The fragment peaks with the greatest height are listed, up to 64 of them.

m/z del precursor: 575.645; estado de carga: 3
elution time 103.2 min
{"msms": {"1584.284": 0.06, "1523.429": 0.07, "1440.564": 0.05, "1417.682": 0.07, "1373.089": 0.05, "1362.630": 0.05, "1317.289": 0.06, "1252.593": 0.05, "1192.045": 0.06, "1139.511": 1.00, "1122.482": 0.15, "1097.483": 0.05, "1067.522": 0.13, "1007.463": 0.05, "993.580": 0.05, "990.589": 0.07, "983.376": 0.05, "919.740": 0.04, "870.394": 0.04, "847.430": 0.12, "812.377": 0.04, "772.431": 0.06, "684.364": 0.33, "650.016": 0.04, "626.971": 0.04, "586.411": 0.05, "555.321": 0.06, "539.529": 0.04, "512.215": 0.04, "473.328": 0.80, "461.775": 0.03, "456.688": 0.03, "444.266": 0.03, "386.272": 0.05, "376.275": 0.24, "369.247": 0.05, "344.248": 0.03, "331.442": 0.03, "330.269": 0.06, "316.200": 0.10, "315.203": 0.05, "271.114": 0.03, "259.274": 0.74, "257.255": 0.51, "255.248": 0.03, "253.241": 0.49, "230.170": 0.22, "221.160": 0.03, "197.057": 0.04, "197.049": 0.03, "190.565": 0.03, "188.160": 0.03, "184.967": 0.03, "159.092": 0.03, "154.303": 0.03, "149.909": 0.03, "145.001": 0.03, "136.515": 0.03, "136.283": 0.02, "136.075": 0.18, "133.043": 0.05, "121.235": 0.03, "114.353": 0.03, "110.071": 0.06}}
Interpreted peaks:
imm(C(cam)): 133.043
imm(Y): 136.075
imm(W): 159.092
whole tag: 230.170
y1: 376.275
b1: 386.272
y2: 473.328
b2-NH3: 555.321
y3: 586.411
b3-NH3: 684.364
b4-NH3: 847.430
b5-NH3: 1007.463
b6-NH3: 1122.482
b6: 1139.511
b7: 1252.593
ID: [+229.1629]-RWEYC[+57.0215]DIPK[+229.1629] (prob. 95%)
Calculated monoisotopic mass: 1723.9122 Da
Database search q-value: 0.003
Measured neutral mass: 1723.913 Da
Order not shown by the fragments: W2-D6

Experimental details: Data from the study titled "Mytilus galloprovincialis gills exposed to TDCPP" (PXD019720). Organism of origin: Mytilus galloprovincialis. Protein digestion was performed with trypsin. Measured on LTQ Orbitrap Elite.